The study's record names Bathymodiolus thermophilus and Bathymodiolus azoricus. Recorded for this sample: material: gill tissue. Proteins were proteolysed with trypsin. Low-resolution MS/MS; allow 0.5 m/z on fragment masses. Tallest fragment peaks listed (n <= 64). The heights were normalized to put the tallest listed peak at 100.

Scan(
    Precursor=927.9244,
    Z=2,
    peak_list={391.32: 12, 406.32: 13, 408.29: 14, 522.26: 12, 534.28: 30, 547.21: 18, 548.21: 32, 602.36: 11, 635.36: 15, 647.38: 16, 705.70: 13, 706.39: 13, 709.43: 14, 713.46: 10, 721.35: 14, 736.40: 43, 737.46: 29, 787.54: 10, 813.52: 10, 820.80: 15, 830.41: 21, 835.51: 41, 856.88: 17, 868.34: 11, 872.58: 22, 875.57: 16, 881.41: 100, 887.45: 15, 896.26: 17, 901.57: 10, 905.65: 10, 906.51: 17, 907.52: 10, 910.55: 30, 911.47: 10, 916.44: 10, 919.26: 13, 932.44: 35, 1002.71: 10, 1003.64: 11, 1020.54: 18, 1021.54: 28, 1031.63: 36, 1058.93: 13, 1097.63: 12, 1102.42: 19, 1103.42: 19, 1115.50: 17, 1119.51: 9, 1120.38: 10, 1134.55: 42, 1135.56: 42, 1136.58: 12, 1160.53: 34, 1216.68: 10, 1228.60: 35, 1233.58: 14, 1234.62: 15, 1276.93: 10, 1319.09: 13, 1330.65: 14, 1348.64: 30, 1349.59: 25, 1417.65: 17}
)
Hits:
  YEDVDVNNAVTLMDEK | 0.99
Calculated monoisotopic mass: 1853.8353 Da
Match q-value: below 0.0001
What each peak is:
391.32 y3
408.29 b3
522.26 y4
635.36 y5
721.35 b6
736.40 y6
835.51 y7
906.51 y8
907.52 y8 iso1
919.26 prec-H2O++
932.44 b8-NH3
1020.54 y9
1102.42 b10-NH3
1119.51 b10
1134.55 y10
1216.68 y11-NH3
1233.58 y11
1330.65 y12-H2O
1348.64 y12
1349.59 y12 iso1